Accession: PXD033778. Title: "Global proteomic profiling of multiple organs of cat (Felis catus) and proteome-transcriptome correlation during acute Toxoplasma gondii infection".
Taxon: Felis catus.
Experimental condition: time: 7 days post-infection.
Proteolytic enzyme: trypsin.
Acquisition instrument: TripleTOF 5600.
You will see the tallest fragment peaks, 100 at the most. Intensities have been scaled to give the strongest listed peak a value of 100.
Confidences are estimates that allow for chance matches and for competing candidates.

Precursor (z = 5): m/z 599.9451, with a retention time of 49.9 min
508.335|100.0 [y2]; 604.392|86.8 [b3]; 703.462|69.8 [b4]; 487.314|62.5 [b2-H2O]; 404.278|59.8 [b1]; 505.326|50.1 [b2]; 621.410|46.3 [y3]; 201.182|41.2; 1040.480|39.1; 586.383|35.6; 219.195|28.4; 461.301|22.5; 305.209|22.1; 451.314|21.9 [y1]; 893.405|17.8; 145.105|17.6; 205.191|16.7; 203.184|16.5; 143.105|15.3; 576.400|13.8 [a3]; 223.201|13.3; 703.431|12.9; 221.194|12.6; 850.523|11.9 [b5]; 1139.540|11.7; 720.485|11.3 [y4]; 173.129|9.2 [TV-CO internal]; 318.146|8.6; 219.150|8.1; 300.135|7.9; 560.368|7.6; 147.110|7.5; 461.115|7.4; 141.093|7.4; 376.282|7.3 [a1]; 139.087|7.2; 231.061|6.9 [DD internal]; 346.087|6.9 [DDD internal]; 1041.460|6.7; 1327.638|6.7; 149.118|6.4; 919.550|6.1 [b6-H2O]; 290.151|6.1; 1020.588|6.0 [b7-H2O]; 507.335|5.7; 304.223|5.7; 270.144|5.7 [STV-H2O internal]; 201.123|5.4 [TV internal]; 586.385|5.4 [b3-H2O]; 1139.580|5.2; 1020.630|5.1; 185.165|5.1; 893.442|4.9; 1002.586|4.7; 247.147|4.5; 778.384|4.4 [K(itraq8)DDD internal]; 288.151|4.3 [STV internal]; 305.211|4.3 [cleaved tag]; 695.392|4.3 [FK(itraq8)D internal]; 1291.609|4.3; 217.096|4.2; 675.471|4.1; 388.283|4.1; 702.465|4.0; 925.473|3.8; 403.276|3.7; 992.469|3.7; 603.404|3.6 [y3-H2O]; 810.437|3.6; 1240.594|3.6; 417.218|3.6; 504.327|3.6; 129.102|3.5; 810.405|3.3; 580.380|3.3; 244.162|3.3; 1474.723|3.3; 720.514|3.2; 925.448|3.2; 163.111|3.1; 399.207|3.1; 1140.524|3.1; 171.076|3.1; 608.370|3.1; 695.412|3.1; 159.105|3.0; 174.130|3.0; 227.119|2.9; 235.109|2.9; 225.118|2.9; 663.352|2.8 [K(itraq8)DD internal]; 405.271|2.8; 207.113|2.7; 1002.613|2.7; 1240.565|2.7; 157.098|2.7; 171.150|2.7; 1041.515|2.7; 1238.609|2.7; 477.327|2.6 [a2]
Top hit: (itraq8)-VTVVFSTVFK(itraq8)DDDDVVIGK(itraq8) - 90%
Mods: an iTRAQ 8-plex tag on the N-terminus, an iTRAQ 8-plex tag on K10 and an iTRAQ 8-plex tag on K19
Precursor error: -5.2 ppm
Explained intensity: 52%
Protein match: Arp2/3 complex 34 kDa subunit (ARPC2, A0ABI7YXA9)
Location: 161-179
Measured neutral mass: 2994.689 Da
Order taken from the database: S6-V15